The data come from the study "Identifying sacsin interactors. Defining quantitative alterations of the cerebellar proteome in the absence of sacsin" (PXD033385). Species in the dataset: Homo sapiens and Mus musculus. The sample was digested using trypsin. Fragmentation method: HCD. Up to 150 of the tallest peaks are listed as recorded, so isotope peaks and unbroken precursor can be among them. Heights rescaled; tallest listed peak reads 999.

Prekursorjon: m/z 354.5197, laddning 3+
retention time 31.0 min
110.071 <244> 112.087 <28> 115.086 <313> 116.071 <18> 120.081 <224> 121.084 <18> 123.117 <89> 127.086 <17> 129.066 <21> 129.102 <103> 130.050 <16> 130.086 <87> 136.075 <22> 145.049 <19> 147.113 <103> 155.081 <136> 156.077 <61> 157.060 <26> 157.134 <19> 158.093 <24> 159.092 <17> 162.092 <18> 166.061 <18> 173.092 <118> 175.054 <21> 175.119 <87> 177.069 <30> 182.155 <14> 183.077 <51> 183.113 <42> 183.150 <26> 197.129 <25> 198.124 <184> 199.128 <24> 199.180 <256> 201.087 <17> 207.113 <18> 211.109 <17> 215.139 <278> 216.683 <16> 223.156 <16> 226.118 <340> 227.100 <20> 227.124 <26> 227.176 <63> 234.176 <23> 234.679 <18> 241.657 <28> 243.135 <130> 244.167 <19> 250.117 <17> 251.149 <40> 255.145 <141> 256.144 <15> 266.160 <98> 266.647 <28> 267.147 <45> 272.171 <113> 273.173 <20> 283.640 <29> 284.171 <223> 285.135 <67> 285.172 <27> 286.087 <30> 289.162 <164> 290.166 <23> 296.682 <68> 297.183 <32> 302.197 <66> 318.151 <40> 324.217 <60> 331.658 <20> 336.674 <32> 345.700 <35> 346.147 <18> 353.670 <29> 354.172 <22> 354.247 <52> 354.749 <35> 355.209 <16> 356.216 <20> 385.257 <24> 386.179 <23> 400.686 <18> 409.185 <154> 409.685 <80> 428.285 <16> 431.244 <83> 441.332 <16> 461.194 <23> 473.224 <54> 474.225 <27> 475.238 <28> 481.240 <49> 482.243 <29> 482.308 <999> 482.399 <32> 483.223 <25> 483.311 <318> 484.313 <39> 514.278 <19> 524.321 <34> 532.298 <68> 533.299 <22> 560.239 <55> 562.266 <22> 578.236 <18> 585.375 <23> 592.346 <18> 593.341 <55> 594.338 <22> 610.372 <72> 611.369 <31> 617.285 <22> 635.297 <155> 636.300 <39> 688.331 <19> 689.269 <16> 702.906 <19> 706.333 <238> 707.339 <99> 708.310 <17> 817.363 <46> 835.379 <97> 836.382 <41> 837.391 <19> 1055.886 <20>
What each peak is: y1 +K = 147.11; y2 +H = 284.17; y3 +F = 431.24; y4 2+ +T = 266.65; y5 +C = 635.30; y5 2+ = 318.15; y6 +A = 706.33; y7 +E = 835.38; b2 +LL = 227.18; b3 +E = 356.22; y1-H2O = 129.10; y1-NH3 = 130.09; y2-H2O = 266.16; y2-NH3 = 267.15; y4-H2O = 514.28; y5-H2O = 617.29; y6-H2O = 688.33; y7-H2O = 817.36; y7-H2O 2+ = 409.19; a2 = 199.18; H immonium = 110.07; F immonium = 120.08; F immonium isotope = 121.08; y2 isotope = 285.17; y7-H2O 2+ isotope = 409.69; y5 isotope = 636.30; y6 isotope = 707.34; y7 isotope = 836.38; y7 2nd isotope = 837.39
Putative peptide: LLEACTFHK
Est. probability: 0.99
Chemical formula: C48H76N12O13S
Theoretical neutral mass: 1060.5376 Da
Mass error: -0.3 ppm
Share of listed intensity explained: 32%
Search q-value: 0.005
Order not fixed by the main ion series: none